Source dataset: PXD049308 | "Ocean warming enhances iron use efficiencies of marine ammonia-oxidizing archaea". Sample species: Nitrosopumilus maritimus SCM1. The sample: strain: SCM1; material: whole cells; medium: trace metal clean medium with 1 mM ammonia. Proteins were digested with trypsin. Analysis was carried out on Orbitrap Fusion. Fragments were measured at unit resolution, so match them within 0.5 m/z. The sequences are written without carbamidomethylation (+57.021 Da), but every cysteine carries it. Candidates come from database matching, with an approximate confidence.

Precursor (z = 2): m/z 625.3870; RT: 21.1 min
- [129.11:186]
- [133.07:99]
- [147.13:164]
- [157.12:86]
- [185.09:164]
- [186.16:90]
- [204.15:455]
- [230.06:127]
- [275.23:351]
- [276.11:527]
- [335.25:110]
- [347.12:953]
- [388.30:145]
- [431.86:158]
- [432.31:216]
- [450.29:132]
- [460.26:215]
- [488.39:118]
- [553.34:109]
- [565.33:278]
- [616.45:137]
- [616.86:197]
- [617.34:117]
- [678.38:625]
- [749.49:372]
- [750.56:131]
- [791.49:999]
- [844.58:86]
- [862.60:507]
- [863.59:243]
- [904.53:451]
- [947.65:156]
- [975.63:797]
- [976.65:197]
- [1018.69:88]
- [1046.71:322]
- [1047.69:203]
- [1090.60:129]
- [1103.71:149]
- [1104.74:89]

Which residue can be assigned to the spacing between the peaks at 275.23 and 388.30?
The difference is 113.07, which corresponds to leucine or isoleucine (L/I), residue mass 113.08.

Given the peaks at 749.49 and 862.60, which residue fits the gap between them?
With a residue mass of 113.08, leucine or isoleucine (L/I) matches the gap of 113.11.

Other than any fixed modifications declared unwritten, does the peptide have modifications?
No reportable modification.

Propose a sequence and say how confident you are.
- RPAEVPVLLAGK	0.99

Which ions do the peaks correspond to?
mz,ion
147.13,y1
204.15,y2
275.23,y3
388.30,y4
553.34,b5
749.49,b7
862.60,b8
431.86,b8++
975.63,b9
488.39,b9++
1046.71,b10
1103.71,b11
844.58,b8-H2O
947.65,a9
1018.69,a10
129.11,a1 or y1-H2O
616.45,precursor-H2O++
750.56,b7 isotope
863.59,b8 isotope
976.65,b9 isotope
1047.69,b10 isotope
1104.74,b11 isotope

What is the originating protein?
Succinate--CoA ligase [ADP-forming] subunit alpha (sucD, A9A4P2), residues 289 to 300.

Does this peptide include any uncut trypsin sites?
Missed cleavages: none.

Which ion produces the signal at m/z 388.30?
The ion y4 accounts for m/z 388.30: the last 4 residues (LAGK), charge 1+.